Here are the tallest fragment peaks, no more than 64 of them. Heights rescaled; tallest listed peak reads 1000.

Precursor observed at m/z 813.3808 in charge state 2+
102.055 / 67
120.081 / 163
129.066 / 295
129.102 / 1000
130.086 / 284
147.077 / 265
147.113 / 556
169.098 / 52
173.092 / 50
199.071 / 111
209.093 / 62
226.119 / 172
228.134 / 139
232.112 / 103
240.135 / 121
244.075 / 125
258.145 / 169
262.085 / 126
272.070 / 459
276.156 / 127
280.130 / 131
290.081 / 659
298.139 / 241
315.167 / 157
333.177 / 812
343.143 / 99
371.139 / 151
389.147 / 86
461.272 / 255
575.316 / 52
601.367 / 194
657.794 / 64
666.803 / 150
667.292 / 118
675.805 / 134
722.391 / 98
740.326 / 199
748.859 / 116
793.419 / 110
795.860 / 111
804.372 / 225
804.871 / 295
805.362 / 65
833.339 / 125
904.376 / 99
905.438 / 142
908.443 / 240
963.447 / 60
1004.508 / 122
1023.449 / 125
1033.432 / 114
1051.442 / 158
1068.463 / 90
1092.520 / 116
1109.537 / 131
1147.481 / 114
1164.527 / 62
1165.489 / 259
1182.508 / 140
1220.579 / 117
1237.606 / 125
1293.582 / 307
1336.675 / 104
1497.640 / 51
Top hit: EC(+57.02)VQC(+57.02)RAFNKGEK (prob. 99%)
Mods: carbamidomethylation on C2 and carbamidomethylation on C5 | Explained intensity: 71% | Bonds covered: 10 of 12 | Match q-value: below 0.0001 | Species: Mus musculus | Neutral mass: 1624.747 Da
What each peak is: 102.055 a1 | 120.081 Imm-F | 129.102 y1-H2O | 130.086 y1-NH3 | 147.113 y1 | 228.134 int VQ | 258.145 y2-H2O | 262.085 a2 | 272.070 b2-H2O | 276.156 y2 | 290.081 b2 | 315.167 y3-H2O | 333.177 y3 | 371.139 b3-H2O | 389.147 b3 | 461.272 y4 | 575.316 y5 | 666.803 b11-H2O(2+) | 667.292 b11-NH3(2+) | 675.805 b11(2+) | 740.326 b12(2+) | 748.859 y12(2+) | 793.419 y7 | 804.372 p-H2O(2+) | 804.871 p-NH3(2+) | 833.339 b6 | 904.376 b7 | 1023.449 a8 | 1033.432 b8-H2O | 1051.442 b8 | 1092.520 y9-NH3 | 1147.481 b9-H2O | 1165.489 b9 | 1220.579 y10-NH3 | 1237.606 y10 | 1293.582 b10 | 1336.675 y11

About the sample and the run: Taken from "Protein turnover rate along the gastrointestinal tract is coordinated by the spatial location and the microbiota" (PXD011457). The sample was taken from Mus musculus. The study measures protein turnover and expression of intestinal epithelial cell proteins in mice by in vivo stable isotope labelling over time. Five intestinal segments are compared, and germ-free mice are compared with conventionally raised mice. Recorded for this sample: fraction: SAX fraction pH 11. Digest: trypsin. Peptide fragmentation: HCD.